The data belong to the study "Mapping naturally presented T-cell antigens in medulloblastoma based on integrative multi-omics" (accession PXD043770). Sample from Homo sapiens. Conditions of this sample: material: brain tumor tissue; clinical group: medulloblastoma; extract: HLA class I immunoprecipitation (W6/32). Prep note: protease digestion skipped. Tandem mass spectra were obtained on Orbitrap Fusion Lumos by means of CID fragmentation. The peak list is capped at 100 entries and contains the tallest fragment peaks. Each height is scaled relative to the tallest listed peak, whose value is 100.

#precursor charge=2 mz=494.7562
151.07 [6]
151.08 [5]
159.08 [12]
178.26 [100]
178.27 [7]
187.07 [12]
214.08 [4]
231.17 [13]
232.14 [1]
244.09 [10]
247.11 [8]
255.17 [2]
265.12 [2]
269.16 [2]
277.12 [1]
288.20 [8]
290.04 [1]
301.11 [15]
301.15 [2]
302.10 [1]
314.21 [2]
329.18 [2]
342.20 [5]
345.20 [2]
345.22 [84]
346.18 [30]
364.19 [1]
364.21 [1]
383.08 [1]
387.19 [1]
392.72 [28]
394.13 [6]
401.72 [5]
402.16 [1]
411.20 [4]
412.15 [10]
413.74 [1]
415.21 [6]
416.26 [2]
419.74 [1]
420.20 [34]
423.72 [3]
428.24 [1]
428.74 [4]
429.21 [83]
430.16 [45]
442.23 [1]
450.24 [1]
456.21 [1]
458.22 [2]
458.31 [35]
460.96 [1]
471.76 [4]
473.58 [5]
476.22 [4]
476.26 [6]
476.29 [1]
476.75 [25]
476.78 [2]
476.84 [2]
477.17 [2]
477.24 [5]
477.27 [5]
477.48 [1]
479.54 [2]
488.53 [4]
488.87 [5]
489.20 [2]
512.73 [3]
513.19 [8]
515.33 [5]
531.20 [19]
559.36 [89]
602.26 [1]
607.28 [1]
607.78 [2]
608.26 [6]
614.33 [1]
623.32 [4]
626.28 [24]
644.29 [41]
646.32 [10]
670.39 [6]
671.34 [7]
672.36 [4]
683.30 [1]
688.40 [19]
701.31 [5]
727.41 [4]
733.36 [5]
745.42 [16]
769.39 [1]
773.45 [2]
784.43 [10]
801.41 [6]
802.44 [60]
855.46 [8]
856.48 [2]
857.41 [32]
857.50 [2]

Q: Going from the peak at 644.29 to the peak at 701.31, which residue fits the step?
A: With a residue mass of 57.02, glycine (G) matches the gap of 57.02.

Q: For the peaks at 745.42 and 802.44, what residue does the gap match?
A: The observed gap, 57.02, agrees with the residue mass of glycine (G), 57.02.

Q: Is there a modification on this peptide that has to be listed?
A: Modifications to report: none.

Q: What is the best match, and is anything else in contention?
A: DAGGETLGRL
Confidence: 99%

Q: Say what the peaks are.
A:
ion	m/z
y2+	288.20
y3+	345.22
y4+	458.31
y5+	559.36
y6+	688.40
y7+	745.42
y8+	802.44
y8++	401.72
b2+	187.07
b3+	244.09
b4+	301.11
b5+	430.16
b6+	531.20
b7+	644.29
b8+	701.31
b9+	857.41
b9++	429.21
y6-H2O+	670.39
y7-H2O+	727.41
y7-H2O++	364.21
y8-H2O+	784.43
y8-H2O++	392.72
y9-H2O+	855.46
y9-H2O++	428.24
b5-H2O+	412.15
b6-H2O+	513.19
b7-H2O+	626.28
b8-H2O+	683.30
b9-H2O++	420.20
a2+	159.08
a5+	402.16

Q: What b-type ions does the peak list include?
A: b2, b3, b4, b5, b6, b7, b8 and b9.